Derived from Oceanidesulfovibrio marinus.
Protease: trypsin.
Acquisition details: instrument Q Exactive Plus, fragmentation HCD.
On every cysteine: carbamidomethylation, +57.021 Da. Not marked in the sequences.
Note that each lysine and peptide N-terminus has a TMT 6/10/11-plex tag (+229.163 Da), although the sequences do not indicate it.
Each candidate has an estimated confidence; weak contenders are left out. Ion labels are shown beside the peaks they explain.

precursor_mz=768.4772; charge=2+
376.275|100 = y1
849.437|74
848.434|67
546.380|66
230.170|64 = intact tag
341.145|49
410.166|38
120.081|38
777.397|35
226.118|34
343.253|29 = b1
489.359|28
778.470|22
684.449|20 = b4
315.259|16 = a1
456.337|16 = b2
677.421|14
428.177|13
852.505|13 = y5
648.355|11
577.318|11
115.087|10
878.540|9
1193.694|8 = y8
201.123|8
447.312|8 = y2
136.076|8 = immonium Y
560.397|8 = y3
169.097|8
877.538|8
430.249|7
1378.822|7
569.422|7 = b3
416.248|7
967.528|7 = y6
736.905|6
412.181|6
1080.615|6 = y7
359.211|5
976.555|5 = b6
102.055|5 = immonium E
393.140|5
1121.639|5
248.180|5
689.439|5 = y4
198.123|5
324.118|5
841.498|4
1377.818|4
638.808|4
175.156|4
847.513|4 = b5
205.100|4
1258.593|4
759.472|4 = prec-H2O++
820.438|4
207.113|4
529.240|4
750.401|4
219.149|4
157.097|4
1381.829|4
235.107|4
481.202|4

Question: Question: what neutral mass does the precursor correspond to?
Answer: It is 1534.940 Da, since (m/z − 1.00728) × 2 gives that value.

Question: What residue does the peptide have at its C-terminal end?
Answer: Lysine, written K.

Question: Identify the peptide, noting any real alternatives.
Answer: ILLDYELAK 99%
Likely co-fragmented peptide: EAFAEAPQDSFVTMGIK (3+, m/z 767.07): b2 = 430.249, y2 = 489.359, y3 = 546.380, b3 = 577.318, b4 = 648.355, y4 = 677.421, b5 = 777.397, y5 = 778.470, b6 = 848.434, y6 = 877.538